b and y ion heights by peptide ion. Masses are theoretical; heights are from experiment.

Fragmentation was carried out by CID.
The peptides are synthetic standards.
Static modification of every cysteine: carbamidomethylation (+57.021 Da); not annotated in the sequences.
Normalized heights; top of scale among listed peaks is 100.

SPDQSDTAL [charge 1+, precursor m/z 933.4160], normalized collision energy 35
m/z = 300.119, y = 3, ion = b3
m/z = 304.187, y = 1, ion = y3
m/z = 428.178, y = 20, ion = b4
m/z = 506.246, y = 1, ion = y5
m/z = 515.210, y = 9, ion = b5
m/z = 630.237, y = 46, ion = b6
m/z = 634.304, y = 9, ion = y6
m/z = 731.284, y = 37, ion = b7
m/z = 749.331, y = 13, ion = y7
m/z = 802.321, y = 100, ion = b8
m/z = 846.384, y = 3, ion = y8

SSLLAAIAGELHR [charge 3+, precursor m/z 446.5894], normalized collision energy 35
m/z = 175.071, y = 9, ion = b2
m/z = 175.119, y = 9, ion = y1
m/z = 213.135, y = 1, ion = y3²⁺
m/z = 277.656, y = 1, ion = y4²⁺
m/z = 288.155, y = 4, ion = b3
m/z = 306.167, y = 2, ion = y5²⁺
m/z = 312.178, y = 1, ion = y2
m/z = 341.685, y = 3, ion = y6²⁺
m/z = 398.227, y = 3, ion = y7²⁺
m/z = 401.239, y = 4, ion = b4
m/z = 425.262, y = 1, ion = y3
m/z = 433.746, y = 7, ion = y8²⁺
m/z = 469.264, y = 24, ion = y9²⁺
m/z = 472.277, y = 1, ion = b5
m/z = 525.806, y = 64, ion = y10²⁺
m/z = 543.314, y = 1, ion = b6
m/z = 554.305, y = 1, ion = y4
m/z = 582.325, y = 100, ion = b12²⁺
m/z = 582.348, y = 100, ion = y11²⁺
m/z = 611.326, y = 4, ion = y5
m/z = 625.864, y = 8, ion = y12²⁺
m/z = 656.398, y = 1, ion = b7
m/z = 682.363, y = 2, ion = y6
m/z = 727.435, y = 1, ion = b8
m/z = 784.456, y = 1, ion = b9
m/z = 795.447, y = 1, ion = y7
m/z = 866.484, y = 1, ion = y8
m/z = 913.499, y = 1, ion = b10
m/z = 937.521, y = 1, ion = y9
m/z = 1026.583, y = 1, ion = b11

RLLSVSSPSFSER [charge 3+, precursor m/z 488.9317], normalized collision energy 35
m/z = 175.119, y = 1, ion = y1
m/z = 192.142, y = 1, ion = b3²⁺
m/z = 196.100, y = 1, ion = y3²⁺
m/z = 269.635, y = 1, ion = y4²⁺
m/z = 270.192, y = 1, ion = b2
m/z = 285.192, y = 2, ion = b5²⁺
m/z = 304.162, y = 3, ion = y2
m/z = 328.708, y = 8, ion = b6²⁺
m/z = 361.677, y = 100, ion = y6²⁺
m/z = 372.224, y = 10, ion = b7²⁺
m/z = 383.277, y = 1, ion = b3
m/z = 391.194, y = 6, ion = y3
m/z = 405.193, y = 25, ion = y7²⁺
m/z = 420.751, y = 4, ion = b8²⁺
m/z = 448.709, y = 14, ion = y8²⁺
m/z = 464.267, y = 8, ion = b9²⁺
m/z = 470.309, y = 3, ion = b4
m/z = 498.243, y = 1, ion = y9²⁺
m/z = 538.262, y = 11, ion = y4
m/z = 541.759, y = 1, ion = y10²⁺
m/z = 569.377, y = 19, ion = b5
m/z = 581.317, y = 2, ion = b11²⁺
m/z = 598.301, y = 1, ion = y11²⁺
m/z = 625.294, y = 7, ion = y5
m/z = 645.838, y = 1, ion = b12²⁺
m/z = 654.843, y = 1, ion = y12²⁺
m/z = 656.409, y = 15, ion = b6
m/z = 722.347, y = 47, ion = y6
m/z = 743.441, y = 44, ion = b7
m/z = 809.379, y = 5, ion = y7
m/z = 840.494, y = 1, ion = b8
m/z = 896.411, y = 2, ion = y8
m/z = 927.526, y = 1, ion = b9
m/z = 995.479, y = 1, ion = y9
m/z = 1074.594, y = 1, ion = b10

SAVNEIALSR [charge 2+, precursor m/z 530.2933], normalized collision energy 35
m/z = 159.076, y = 5, ion = b2
m/z = 175.119, y = 6, ion = y1
m/z = 258.145, y = 17, ion = b3
m/z = 262.151, y = 47, ion = y2
m/z = 280.182, y = 1, ion = y5²⁺
m/z = 372.188, y = 8, ion = b4
m/z = 375.235, y = 50, ion = y3
m/z = 401.725, y = 6, ion = y7²⁺
m/z = 446.272, y = 88, ion = y4
m/z = 451.259, y = 95, ion = y8²⁺
m/z = 486.777, y = 4, ion = y9²⁺
m/z = 501.230, y = 29, ion = b5
m/z = 559.356, y = 71, ion = y5
m/z = 614.314, y = 30, ion = b6
m/z = 685.352, y = 25, ion = b7
m/z = 688.399, y = 36, ion = y6
m/z = 798.436, y = 32, ion = b8
m/z = 802.442, y = 100, ion = y7
m/z = 885.468, y = 10, ion = b9
m/z = 901.510, y = 30, ion = y8
m/z = 972.547, y = 1, ion = y9

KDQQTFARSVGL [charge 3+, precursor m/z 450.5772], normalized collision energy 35
m/z = 132.102, y = 4, ion = y1
m/z = 189.123, y = 16, ion = y2
m/z = 244.129, y = 1, ion = b2
m/z = 250.627, y = 1, ion = b4²⁺
m/z = 266.166, y = 1, ion = y5²⁺
m/z = 288.192, y = 2, ion = y3
m/z = 301.151, y = 16, ion = b5²⁺
m/z = 301.685, y = 16, ion = y6²⁺
m/z = 372.188, y = 1, ion = b3
m/z = 374.685, y = 9, ion = b6²⁺
m/z = 375.219, y = 21, ion = y7²⁺
m/z = 375.224, y = 21, ion = y4
m/z = 410.203, y = 5, ion = b7²⁺
m/z = 425.743, y = 5, ion = y8²⁺
m/z = 488.254, y = 8, ion = b8²⁺
m/z = 489.772, y = 2, ion = y9²⁺
m/z = 500.246, y = 5, ion = b4
m/z = 531.325, y = 12, ion = y5
m/z = 553.801, y = 9, ion = y10²⁺
m/z = 581.304, y = 57, ion = b10²⁺
m/z = 601.294, y = 43, ion = b5
m/z = 602.362, y = 66, ion = y6
m/z = 609.815, y = 100, ion = b11²⁺
m/z = 748.362, y = 2, ion = b6
m/z = 749.430, y = 13, ion = y7
m/z = 819.400, y = 1, ion = b7
m/z = 850.478, y = 1, ion = y8